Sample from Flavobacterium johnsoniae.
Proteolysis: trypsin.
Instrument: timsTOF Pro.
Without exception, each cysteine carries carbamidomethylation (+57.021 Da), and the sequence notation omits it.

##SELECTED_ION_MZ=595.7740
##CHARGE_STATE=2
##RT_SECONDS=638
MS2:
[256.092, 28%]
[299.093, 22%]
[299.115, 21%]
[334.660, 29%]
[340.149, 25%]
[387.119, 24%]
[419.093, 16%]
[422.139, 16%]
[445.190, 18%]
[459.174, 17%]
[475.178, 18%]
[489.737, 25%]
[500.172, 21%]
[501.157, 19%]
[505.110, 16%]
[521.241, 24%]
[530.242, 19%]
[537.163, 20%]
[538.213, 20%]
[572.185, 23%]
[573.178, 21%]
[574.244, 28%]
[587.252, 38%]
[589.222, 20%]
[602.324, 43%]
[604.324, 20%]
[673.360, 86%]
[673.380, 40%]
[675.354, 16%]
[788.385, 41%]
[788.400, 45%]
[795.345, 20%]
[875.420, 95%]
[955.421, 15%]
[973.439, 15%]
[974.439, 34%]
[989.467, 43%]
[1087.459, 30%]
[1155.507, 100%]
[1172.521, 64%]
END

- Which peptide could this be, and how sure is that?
  - NSNSDAANLER, probability 0.99

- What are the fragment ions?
  y8: 875.420
y6: 673.360
y9: 989.467
y5: 602.324
y7: 788.385
prec-NH3++: 587.252
b6-NH3: 572.185
b3-NH3: 299.093
b5-H2O: 500.172
b6: 589.222
y10-NH3++: 530.242
b5-NH3: 501.157

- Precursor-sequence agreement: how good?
  Compared with the calculated m/z (595.7734), the error amounts to +0.9 ppm.

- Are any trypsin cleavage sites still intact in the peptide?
  Missed sites: 0.

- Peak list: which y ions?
  y5, y6, y7, y8 and y9.

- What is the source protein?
  Iron complex outermembrane recepter protein (SAMN05444388_11291, A0A1M5TY00), residues 207 to 217.